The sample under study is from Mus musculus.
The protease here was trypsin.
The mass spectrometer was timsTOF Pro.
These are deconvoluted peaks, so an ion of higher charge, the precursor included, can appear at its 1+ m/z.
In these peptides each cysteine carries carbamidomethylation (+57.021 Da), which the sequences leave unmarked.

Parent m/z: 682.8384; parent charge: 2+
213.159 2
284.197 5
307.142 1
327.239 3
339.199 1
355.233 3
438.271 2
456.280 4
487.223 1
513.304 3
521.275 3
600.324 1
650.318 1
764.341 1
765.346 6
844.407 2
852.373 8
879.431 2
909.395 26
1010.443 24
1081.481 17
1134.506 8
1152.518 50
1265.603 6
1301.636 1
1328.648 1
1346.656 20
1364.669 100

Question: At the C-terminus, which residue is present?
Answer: Lysine (K).

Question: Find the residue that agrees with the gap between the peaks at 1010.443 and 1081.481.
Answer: Difference 71.038, in line with alanine (A) (residue mass 71.037).

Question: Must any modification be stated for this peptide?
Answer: Yes, it is modified: hydroxyisobutyrylation on K10.

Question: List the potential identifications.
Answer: VIAATGSDEK(+86.04)CK - 90%

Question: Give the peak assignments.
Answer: 213.159 b2, 284.197 b3, 307.142 y2, 327.239 a4, 355.233 b4, 438.271 b5-H2O, 456.280 b5, 513.304 b6, 521.275 y3, 650.318 y4, 765.346 y5, 844.407 b9, 852.373 y6, 909.395 y7, 1010.443 y8, 1081.481 y9, 1134.506 y10-H2O, 1152.518 y10, 1265.603 y11, 1364.669 prec

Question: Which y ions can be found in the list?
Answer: y2, y3, y4, y5, y6, y7, y8, y9, y10 and y11.

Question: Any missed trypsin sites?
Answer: Zero.